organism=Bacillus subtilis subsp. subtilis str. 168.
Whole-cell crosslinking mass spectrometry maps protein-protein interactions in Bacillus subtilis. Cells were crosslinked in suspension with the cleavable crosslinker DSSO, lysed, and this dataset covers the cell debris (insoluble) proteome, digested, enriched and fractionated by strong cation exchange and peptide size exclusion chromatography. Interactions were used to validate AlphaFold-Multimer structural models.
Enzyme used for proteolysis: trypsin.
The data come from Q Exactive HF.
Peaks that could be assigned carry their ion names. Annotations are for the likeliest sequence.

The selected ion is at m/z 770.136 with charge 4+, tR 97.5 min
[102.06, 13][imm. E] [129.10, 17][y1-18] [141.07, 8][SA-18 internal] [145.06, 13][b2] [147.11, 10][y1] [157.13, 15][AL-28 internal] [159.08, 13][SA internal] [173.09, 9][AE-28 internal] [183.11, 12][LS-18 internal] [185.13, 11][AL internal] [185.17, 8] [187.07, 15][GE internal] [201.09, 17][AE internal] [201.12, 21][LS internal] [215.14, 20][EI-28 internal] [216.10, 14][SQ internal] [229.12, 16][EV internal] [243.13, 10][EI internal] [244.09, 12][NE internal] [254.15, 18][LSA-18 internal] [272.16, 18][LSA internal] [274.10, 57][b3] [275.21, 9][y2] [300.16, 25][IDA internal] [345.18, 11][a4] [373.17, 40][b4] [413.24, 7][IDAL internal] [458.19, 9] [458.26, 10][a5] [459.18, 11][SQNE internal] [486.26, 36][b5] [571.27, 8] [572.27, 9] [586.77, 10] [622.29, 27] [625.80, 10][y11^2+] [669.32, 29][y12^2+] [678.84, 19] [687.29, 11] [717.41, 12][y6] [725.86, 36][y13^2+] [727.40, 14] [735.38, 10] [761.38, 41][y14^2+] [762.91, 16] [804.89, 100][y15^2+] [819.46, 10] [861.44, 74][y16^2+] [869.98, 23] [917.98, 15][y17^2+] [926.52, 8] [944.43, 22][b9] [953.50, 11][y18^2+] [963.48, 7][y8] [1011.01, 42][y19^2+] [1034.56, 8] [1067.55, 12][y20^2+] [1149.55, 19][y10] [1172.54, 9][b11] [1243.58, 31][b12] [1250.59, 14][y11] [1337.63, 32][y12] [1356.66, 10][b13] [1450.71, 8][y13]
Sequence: SGEVLSQNEIDALLSAISTGEMDAEELKK (very strong)
Elemental formula: C129H217N33O51S
Bond coverage: 19 of 28
Source protein: Flagellar motor switch protein FliM (fliM, P23453)
Position in protein: 2-30
Species: Bacillus subtilis
Order not fixed by the main ion series: S1-G2, S6-E9, G20-E21, M22-D23, A24-L27